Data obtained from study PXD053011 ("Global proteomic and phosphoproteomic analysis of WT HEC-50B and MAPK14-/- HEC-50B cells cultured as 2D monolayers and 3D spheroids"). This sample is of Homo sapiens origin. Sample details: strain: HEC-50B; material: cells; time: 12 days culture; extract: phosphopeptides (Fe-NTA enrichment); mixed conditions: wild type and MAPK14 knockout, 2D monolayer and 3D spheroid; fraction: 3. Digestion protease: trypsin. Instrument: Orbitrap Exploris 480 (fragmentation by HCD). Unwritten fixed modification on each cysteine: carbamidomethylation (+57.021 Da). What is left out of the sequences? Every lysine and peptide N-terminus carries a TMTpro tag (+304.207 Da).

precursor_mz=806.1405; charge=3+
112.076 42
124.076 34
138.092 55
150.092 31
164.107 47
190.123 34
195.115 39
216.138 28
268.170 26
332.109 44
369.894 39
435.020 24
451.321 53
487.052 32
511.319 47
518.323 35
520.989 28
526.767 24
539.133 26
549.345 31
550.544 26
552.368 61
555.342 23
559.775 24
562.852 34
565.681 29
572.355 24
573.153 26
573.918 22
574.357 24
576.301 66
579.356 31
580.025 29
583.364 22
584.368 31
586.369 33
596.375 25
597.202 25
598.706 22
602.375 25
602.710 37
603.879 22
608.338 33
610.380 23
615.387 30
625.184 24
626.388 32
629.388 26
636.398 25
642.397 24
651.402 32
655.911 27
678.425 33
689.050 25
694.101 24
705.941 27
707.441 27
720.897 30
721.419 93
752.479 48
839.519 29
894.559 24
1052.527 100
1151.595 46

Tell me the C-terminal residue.
It is lysine (K).

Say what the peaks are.
451.321  y1
552.368  y2
752.479  y4
839.519  y5
608.338  b3
721.419  b4
1052.527  b7
1151.595  b8
268.170  y2-NH3^2+
511.319  y7-H2O^2+
332.109  internal-SED

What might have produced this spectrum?
MATISEDVIIVTSSLTK
Match probability: 0.90